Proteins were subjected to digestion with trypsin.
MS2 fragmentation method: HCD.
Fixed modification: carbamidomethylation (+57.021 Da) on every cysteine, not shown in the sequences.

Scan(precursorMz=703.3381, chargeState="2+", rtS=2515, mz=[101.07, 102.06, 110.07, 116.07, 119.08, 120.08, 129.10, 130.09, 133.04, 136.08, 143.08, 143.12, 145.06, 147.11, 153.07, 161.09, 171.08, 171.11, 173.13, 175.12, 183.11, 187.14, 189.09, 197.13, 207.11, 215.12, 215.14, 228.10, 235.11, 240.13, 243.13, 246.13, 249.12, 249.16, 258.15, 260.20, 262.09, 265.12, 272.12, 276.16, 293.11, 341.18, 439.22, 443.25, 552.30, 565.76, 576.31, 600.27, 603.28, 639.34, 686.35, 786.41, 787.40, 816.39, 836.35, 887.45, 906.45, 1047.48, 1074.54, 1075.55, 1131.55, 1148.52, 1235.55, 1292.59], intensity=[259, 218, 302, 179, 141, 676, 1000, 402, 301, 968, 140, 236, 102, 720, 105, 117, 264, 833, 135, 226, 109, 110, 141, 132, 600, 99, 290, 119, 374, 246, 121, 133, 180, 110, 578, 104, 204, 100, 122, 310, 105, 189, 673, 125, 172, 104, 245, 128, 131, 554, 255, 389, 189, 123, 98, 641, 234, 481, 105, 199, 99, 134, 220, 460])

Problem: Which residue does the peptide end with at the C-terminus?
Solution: K, lysine.

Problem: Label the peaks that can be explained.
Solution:
147.11 → y(1)
276.16 → y(2)
439.22 → y(3)
552.30 → y(4)
639.34 → y(5)
786.41 → y(6)
887.45 → y(7)
1047.48 → y(8)
1148.52 → y(9)
1235.55 → y(10)
1292.59 → y(11)
171.11 → b(2)
258.15 → b(3)
129.10 → y(1)-H2O
130.09 → y(1)-NH3
565.76 → y(9)-H2O²⁺
240.13 → b(3)-H2O
341.18 → b(4)-H2O
836.35 → b(8)-H2O
143.12 → a(2)
145.06 → internal GS
161.09 → internal ST-CO
171.08 → internal ST-H2O
189.09 → internal ST
207.11 → internal FS-CO
235.11 → internal FS
249.12 → internal TF
262.09 → internal TC
265.12 → internal YE-CO
293.11 → internal YE
102.06 → immonium E
120.08 → immonium F
133.04 → immonium C(cam)
136.08 → immonium Y

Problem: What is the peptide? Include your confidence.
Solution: IGSTCTFSIYEK
Estimated confidence: secure

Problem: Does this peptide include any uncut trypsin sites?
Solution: No missed cleavages.

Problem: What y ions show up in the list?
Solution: y1, y2, y3, y4, y5, y6, y7, y8, y9, y10 and y11.